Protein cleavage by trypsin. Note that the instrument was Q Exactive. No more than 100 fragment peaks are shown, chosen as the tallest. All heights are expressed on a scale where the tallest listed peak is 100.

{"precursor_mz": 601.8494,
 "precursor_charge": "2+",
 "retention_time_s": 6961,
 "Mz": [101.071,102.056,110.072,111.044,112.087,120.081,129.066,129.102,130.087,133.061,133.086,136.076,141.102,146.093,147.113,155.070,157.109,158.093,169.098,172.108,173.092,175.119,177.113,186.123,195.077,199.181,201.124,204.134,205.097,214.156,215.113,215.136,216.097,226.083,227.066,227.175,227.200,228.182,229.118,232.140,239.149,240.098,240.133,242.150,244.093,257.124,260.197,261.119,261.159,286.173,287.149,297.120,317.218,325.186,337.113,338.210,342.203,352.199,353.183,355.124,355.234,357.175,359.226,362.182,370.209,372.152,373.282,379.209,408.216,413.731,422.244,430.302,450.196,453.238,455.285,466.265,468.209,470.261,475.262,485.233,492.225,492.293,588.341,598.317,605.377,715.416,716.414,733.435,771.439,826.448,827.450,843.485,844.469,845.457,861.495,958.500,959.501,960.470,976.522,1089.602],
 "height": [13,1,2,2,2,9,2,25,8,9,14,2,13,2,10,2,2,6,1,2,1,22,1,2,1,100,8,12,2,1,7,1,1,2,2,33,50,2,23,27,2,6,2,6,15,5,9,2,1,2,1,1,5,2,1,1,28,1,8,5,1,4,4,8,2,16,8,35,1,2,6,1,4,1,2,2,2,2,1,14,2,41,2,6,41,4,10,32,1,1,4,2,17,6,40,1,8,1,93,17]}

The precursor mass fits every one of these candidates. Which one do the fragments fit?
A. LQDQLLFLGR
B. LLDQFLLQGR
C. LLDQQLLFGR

The answer is C, LLDQQLLFGR. Count of matched b and y ions: 9 for A, 10 for B and 13 for C.

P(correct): 99%
Ions assigned: 101.071 = Q immonium, 112.087 = R-NH3 immonium, 120.081 = F immonium, 157.109 = y1-H2O, 158.093 = y1-NH3, 175.119 = y1, 199.181 = a2, 201.124 = int. LD-CO, 205.097 = int. FG, 214.156 = int. QL-CO, 215.113 = y2-NH3, 216.097 = int. DQ-CO, 227.175 = b2, 229.118 = int. LD, 232.140 = y2, 242.150 = int. QL, 244.093 = int. DQ, 257.124 = int. QQ, 261.159 = int. LF, 342.203 = b3, 355.234 = int. QLL, 357.175 = int. LDQ, 362.182 = y3-NH3, 370.209 = int. QQL, 372.152 = int. DQQ, 379.209 = y3, 453.238 = b4-NH3, 470.261 = b4, 475.262 = y4-NH3, 485.233 = int. LDQQ, 492.293 = y4, 598.317 = b5, 605.377 = y5, 716.414 = y6-NH3, 733.435 = y6, 844.469 = y7-NH3, 861.495 = y7, 959.501 = y8-NH3, 976.522 = y8, 1089.602 = y9